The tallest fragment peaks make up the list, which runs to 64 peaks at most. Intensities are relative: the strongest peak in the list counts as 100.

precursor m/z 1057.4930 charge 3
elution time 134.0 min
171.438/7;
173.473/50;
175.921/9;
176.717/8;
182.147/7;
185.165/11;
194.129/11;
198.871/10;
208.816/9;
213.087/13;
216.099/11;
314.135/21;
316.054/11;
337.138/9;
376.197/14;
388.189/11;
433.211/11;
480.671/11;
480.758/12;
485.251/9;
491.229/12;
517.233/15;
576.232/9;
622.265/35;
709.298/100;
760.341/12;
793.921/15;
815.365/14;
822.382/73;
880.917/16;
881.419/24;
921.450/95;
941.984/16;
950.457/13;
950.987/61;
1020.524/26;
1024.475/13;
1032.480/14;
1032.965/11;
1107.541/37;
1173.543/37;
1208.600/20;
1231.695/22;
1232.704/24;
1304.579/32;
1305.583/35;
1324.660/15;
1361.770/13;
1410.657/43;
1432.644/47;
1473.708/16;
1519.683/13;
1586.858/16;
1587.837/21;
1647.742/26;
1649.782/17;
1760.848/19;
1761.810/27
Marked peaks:
- int(QS), 216.099
- y3, 376.197
- b3, 388.189
- y4, 491.229
- b4, 517.233
- y5, 622.265
- y6, 709.298
- b12^2, 760.341
- b13-H2O^2, 815.365
- y7, 822.382
- b14^2, 880.917
- b14^2 13C, 881.419
- y8, 921.450
- y9, 1020.524
- b17^2, 1032.480
- y10, 1107.541
- b9, 1173.543
- y11, 1208.600
- b10, 1304.579
- b10 13C, 1305.583
- y13, 1410.657
- b11, 1432.644
- b12, 1519.683
- b13, 1647.742
Possible sequences:
- (pyro)-QLYEEEIREMQSQISDTSVVLSMDNSR [secure, 99%]
Mods: cyclisation to pyroglutamate on the N-terminus; Backbone bonds with an ion: 17 of 26; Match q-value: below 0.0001; Order not fixed by the main ion series: Q1-Y3, E5-E9, S15-D16, N25-R27

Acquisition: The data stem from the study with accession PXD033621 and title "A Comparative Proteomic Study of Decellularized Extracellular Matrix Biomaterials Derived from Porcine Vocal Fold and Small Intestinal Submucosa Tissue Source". Sample: Sus scrofa. Sample conditions: material: vocal fold; treatment: decellularized. Protease used: trypsin. Run on Orbitrap Fusion.